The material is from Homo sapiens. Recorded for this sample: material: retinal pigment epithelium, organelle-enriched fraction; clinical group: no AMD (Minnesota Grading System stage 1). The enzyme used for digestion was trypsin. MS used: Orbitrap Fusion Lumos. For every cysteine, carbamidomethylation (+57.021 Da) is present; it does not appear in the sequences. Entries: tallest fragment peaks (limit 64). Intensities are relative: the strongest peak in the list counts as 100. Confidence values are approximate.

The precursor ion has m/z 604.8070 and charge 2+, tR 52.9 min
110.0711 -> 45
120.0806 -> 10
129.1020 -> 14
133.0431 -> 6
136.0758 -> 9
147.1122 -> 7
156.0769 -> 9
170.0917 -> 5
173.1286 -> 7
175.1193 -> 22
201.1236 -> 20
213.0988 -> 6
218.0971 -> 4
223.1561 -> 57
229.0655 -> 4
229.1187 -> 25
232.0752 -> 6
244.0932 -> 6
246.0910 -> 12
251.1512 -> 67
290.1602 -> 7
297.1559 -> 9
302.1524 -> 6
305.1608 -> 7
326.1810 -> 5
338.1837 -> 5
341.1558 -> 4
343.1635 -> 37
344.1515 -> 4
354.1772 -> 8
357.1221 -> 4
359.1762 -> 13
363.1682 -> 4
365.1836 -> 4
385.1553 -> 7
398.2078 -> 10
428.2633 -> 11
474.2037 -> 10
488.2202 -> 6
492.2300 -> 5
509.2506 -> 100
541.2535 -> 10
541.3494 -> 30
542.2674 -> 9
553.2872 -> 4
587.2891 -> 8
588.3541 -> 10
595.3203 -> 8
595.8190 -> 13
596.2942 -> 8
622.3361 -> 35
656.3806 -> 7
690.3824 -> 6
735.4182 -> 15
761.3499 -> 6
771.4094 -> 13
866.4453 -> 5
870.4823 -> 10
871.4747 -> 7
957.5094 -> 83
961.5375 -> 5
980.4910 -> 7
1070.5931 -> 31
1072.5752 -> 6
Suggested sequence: VENMIIPAQGH (99%)
Chemical formula: C52H85N15O16S
Calculated monoisotopic mass: 1207.6019 Da
Matched intensity: 39%
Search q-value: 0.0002
Protein match: Protein ERGIC-53 (LMAN1, P49257)
Taxon: Homo sapiens
Neutral mass: 1207.599 Da
Termini: one end was not made by the enzyme
Peaks accounted for: 110.07 imm. H; 156.08 y1; 201.12 a2; 213.10 y2; 229.12 b2; 297.16 internal PAQ; 341.16 y3; 343.16 b3; 354.18 internal PAQG; 359.18 internal NMI; 474.20 b4; 488.22 internal ENMI; 509.25 y5; 587.29 b5; 596.29 p-NH3^2+; 622.34 y6; 735.42 y7; 866.45 y8; 980.49 y9